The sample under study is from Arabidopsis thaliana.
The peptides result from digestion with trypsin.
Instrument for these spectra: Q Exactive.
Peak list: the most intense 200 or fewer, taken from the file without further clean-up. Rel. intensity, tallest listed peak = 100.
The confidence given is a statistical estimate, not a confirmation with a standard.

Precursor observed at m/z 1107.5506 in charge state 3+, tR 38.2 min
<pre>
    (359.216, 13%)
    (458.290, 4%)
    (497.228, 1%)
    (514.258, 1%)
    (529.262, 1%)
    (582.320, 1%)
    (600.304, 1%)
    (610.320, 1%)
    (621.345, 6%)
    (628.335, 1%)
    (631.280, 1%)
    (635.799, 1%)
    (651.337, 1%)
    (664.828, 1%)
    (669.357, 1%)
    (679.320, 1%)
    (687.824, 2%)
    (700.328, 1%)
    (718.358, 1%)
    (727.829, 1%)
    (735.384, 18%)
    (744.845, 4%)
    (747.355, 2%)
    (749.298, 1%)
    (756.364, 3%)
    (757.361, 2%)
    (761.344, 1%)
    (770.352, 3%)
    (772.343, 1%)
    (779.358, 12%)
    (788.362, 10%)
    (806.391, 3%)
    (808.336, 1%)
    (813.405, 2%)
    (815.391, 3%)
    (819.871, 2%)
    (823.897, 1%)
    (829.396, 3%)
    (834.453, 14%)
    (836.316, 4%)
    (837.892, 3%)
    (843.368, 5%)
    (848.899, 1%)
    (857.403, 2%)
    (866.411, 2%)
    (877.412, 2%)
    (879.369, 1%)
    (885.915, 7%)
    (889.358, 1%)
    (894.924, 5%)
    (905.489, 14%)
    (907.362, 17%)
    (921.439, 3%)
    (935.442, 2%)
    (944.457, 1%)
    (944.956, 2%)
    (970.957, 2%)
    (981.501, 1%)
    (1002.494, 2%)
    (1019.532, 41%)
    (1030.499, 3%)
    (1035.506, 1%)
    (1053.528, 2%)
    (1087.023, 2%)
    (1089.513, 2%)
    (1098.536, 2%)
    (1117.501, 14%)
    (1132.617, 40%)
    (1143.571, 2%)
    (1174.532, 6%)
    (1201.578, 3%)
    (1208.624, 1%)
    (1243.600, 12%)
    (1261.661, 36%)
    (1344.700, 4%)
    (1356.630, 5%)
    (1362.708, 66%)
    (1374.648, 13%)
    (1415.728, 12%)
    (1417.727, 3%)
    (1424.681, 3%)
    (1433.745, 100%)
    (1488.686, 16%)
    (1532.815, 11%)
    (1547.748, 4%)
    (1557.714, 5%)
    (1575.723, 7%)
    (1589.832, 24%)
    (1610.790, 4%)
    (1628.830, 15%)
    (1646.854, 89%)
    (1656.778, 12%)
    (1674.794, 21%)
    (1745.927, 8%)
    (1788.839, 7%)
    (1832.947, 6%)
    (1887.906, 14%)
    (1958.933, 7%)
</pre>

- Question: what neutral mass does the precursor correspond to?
  From (m/z − 1.00728) × 3 we get 3319.630 Da.

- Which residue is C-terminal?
  R, arginine.

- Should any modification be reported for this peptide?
  Yes. Modification list: oxidation on M5.

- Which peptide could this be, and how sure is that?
    SAEYM[+15.9949]THAPLGSLNSVGGVATEINAVNYVSPR | 99%

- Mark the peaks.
  y13: 1433.745
y16: 1646.854
y12: 1362.708
y9: 1019.532
y10: 1132.617
y11: 1261.661
y15: 1589.832
b16: 1674.794
y6: 735.384
b8: 907.362
b14: 1488.686
y16-H2O: 1628.830
b10: 1117.501
b19: 1887.906
y8: 905.489
y7: 834.453
b13: 1374.648
b16-H2O: 1656.778
y13-H2O: 1415.728
b15-H2O++: 779.358
y14: 1532.815
b15++: 788.362
y17: 1745.927
b20: 1958.933
b18: 1788.839
b18-H2O++: 885.915
b15: 1575.723
y5: 621.345
y18: 1832.947
b11: 1174.532
b8-CH4SO: 843.368
b18++: 894.924
b13-H2O: 1356.630
b15-H2O: 1557.714
y12-H2O: 1344.700
b14++: 744.845
b16-CH4SO: 1610.790
b7: 836.316
b16-NH3++: 829.396
b21++: 1030.499
b16++: 837.892
b14-CH4SO: 1424.681
b17-H2O++: 857.403
y9-NH3: 1002.494
b17++: 866.411
b20-H2O++: 970.957
a10: 1089.513
b19-H2O++: 935.442
b19++ 13C: 944.956
b13++: 687.824
a7: 808.336
a8: 879.369
b8-H2O: 889.358
b19++: 944.457
y6-NH3: 718.358
b12++: 631.280

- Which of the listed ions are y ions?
  y5, y6, y7, y8, y9, y10, y11, y12, y13, y14, y15, y16, y17 and y18.

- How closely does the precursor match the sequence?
  That is an error of +4.7 ppm, since the calculated m/z is 1107.5454.

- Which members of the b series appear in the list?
  b7, b8, b10, b11, b12, b13, b14, b15, b16, b17, b18, b19, b20 and b21.

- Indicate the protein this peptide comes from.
  Photosystem II CP43 reaction center protein (psbC, P56778), residues 392 to 423.